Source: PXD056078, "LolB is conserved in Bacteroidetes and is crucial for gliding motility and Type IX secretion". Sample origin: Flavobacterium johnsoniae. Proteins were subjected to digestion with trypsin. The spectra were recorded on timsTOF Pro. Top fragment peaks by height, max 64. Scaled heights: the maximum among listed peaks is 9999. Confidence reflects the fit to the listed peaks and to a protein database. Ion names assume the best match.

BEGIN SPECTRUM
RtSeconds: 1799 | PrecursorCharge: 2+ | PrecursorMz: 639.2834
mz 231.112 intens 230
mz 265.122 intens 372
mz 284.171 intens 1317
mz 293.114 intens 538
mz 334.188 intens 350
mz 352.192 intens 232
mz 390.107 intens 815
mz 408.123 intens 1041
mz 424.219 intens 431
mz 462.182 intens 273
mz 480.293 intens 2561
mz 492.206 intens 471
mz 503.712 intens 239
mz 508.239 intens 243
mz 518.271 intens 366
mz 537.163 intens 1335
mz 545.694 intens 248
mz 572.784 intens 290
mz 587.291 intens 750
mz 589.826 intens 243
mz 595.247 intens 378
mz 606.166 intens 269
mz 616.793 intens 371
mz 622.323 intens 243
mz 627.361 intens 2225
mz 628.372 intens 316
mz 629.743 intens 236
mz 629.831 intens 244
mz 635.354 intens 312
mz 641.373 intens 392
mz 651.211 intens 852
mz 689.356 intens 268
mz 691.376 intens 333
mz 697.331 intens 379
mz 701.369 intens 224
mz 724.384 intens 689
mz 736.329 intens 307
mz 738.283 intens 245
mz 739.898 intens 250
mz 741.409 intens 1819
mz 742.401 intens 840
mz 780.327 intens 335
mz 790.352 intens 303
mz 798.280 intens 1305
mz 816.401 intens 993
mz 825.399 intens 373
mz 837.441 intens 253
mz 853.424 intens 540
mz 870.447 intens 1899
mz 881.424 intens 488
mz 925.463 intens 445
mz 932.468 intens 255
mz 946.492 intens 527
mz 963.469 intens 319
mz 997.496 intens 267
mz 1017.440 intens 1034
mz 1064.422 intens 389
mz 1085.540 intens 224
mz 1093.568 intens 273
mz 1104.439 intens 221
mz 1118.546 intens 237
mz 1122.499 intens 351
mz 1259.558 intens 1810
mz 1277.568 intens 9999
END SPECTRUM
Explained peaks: 1277.568 = precursor, 480.293 = y4, 627.361 = y5, 870.447 = y7, 741.409 = y6, 537.163 = b4, 284.171 = y2, 798.280 = b6, 408.123 = b3, 651.211 = b5, 390.107 = b3-H2O, 724.384 = y6-NH3, 853.424 = y7-NH3, 334.188 = int. PVH
Assignment: C[Pyro-carbamidomethyl]TYENFPVHK (0.70)
Neutral mass: 1276.552 Da